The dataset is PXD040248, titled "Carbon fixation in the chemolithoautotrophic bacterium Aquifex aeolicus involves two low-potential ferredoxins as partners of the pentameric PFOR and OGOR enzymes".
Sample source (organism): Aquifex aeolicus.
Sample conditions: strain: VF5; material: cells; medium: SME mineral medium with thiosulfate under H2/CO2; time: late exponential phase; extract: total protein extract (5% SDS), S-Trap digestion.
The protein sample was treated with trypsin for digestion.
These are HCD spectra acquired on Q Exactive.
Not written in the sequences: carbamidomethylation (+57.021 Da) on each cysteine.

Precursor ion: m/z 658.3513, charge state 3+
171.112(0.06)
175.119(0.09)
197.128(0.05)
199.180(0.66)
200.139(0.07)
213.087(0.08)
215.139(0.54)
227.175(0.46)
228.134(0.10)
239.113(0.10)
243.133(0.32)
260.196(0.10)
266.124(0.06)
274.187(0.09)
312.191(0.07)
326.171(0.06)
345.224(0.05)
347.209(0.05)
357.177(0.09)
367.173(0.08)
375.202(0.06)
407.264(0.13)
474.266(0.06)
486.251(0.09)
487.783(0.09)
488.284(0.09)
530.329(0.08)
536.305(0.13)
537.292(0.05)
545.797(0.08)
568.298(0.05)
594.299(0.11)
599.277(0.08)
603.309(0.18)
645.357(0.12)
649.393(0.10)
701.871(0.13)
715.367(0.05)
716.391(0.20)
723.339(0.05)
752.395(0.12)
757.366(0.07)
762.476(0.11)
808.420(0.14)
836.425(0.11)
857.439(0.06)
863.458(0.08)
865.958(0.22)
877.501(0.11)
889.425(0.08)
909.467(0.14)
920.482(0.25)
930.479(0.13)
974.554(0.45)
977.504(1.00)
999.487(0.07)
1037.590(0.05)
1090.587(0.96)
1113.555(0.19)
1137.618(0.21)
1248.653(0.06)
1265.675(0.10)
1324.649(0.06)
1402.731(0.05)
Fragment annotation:
  215.139 a2
  974.554 y8
  243.133 b2
  865.958 y14^2+
  1137.618 y9
  536.305 y4
  407.264 y3
  701.871 y11^2+
  930.479 y15^2+
  752.395 y12^2+
  836.425 b7
  762.476 y6
  877.501 y7
  1265.675 y10
  649.393 y5
  260.196 y2
  488.284 y8^2+ 13C
  357.177 b3
  487.783 y8^2+
  367.173 internal THQ
  999.487 b8
  1248.653 y10-NH3
  1324.649 b11
  326.171 internal PDL
  715.367 internal PDLIEF
  1402.731 y11
  568.298 internal PDLIE
Proposed peptide: LENITHQYPDLIEFLK
Chance of being right: 0.99
Close rivals: none in contention
Chemical formula: C92H141N21O27
Theoretical neutral mass: 1972.0306 Da
Intensity explained: 38%
Bond coverage: 14 of 15
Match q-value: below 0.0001
Residues whose order the peaks leave open: L15-K16
Likely also present: LIIGGFIEEGLR [z=2] - y1 175.119, b2 227.175, y3 345.224, y4 474.266, y5 603.309, y6 716.391, y7 863.458, y8 920.482, y9 977.504, y10 1090.587